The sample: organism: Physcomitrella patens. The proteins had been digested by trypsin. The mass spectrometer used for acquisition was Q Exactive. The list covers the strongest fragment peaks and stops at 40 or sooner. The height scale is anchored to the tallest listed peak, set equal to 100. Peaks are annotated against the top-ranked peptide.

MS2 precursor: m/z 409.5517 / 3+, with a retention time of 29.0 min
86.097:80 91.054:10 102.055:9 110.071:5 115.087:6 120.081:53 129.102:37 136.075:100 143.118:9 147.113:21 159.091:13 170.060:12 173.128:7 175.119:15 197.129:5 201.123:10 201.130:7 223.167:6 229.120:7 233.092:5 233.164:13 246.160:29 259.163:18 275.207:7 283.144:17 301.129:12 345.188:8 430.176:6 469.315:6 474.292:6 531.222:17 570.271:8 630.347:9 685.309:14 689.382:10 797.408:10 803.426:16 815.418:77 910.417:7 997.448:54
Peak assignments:
m/z 147.113: y1 +K
m/z 275.207: y2 +K
m/z 689.382: y6
m/z 803.426: y7 +N
m/z 129.102: y1-18
m/z 233.164: a2
m/z 201.123: int. EV-28
m/z 229.120: int. EV
m/z 86.097: Imm-L/I
m/z 102.055: Imm-E
m/z 120.081: Imm-F
m/z 136.075: Imm-Y
Possible identities:
1. IFYNGEEVKK (very likely)
Monoisotopic mass: 1225.6343 Da
Intensity explained: 48%
Backbone bonds with an ion: 4 of 9
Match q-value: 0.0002
Precursor neutral mass: 1225.633 Da
Residues whose order the peaks leave open: I1-Y3, G5-V8